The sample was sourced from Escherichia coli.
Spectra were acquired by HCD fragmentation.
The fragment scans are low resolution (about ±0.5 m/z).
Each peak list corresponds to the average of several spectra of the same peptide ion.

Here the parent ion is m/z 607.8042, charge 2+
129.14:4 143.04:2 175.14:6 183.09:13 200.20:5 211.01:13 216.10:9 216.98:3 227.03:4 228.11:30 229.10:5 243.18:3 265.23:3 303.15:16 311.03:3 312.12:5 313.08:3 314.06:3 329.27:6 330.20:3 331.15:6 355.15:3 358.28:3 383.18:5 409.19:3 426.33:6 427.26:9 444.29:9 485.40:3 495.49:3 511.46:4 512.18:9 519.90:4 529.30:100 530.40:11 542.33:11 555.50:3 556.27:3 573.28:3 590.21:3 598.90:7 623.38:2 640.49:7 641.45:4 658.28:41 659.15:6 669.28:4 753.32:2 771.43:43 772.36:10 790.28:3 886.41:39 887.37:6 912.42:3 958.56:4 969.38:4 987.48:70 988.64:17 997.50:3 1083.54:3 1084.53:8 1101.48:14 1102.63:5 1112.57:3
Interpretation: LNTDLEPEQR
How sure: 0.99
Next best: none
Mods: none; Calculated monoisotopic mass: 1213.5939 Da; Share of listed intensity explained: 80%; Protein match: Putrescine export system ATP-binding protein SapF (sapF, P0AAH8); Protein's organism: Escherichia coli
Fragment annotation:
| m/z | ion |
|---|---|
| 175.14 | y1 |
| 200.20 | a2 |
| 211.01 | b2-NH3 |
| 228.11 | b2 |
| 303.15 | y2 |
| 312.12 | b3-NH3 |
| 329.27 | b3 |
| 426.33 | b4-H2O |
| 427.26 | b4-NH3 |
| 444.29 | b4 |
| 512.18 | y4-NH3 |
| 529.30 | y4 |
| 530.40 | y4 isotope |
| 542.33 | y9-H2O++ |
| 598.90 | prec-H2O++ |
| 658.28 | y5 |
| 659.15 | y5 isotope |
| 669.28 | b6-NH3 |
| 753.32 | y6-H2O |
| 771.43 | y6 |
| 772.36 | y6 isotope |
| 886.41 | y7 |
| 887.37 | y7 isotope |
| 912.42 | b8 |
| 969.38 | y8-H2O |
| 987.48 | y8 |
| 988.64 | y8 isotope |
| 1083.54 | y9-H2O |
| 1084.53 | y9-NH3 |
| 1101.48 | y9 |
| 1102.63 | y9 isotope |